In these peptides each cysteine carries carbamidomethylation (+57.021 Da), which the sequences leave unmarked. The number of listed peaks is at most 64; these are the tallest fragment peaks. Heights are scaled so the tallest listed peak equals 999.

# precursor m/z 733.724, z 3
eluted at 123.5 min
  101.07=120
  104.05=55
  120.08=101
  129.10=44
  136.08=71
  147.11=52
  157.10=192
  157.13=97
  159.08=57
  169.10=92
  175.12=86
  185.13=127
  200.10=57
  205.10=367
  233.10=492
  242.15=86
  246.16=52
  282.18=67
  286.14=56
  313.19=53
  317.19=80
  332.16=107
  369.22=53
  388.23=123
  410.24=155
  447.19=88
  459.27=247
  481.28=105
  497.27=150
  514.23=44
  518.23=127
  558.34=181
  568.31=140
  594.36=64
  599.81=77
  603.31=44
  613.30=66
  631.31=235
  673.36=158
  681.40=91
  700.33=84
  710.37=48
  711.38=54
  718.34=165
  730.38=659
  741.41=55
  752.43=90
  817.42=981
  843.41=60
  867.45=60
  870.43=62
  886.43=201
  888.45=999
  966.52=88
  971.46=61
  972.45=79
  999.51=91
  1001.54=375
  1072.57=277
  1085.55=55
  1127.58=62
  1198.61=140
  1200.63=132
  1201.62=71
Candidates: {"TMVDALSPALQALASGDVAAAAR": 0.90}
Mods: none
Formula: C93H159N27O32S
Explained intensity: 81%
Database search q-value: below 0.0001
Order taken from the database: T1-M2, P8-A9
Explained peaks: 101.07 (imm(Q)); 104.05 (imm(M)); 157.13 (internal-AL-CO); 159.08 (internal-AS); 169.10 (internal-PA); 175.12 (y1); 185.13 (internal-AL); 200.10 (internal-QA); 205.10 (a2); 233.10 (b2); 242.15 (internal-LQ); 246.16 (y2); 282.18 (internal-PAL); 313.19 (internal-ALQ); 317.19 (y3); 332.16 (b3); 388.23 (y4); 410.24 (internal-PALQ); 447.19 (b4); 459.27 (y5); 481.28 (internal-PALQA); 518.23 (b5); 558.34 (y6); 594.36 (internal-PALQAL); 603.31 (a6); 613.30 (b6-H2O); 631.31 (b6); 673.36 (y7); 700.33 (b7-H2O); 718.34 (b7); 730.38 (y8); 741.41 (y16(2+)); 817.42 (y9); 886.43 (b9); 888.45 (y10); 999.51 (b10); 1001.54 (y11); 1072.57 (y12); 1127.58 (b11); 1198.61 (b12); 1200.63 (y13)

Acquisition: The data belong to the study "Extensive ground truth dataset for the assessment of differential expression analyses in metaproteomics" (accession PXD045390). Proteins were cut into peptides with trypsin. Instrument: Orbitrap Exploris 480, HCD.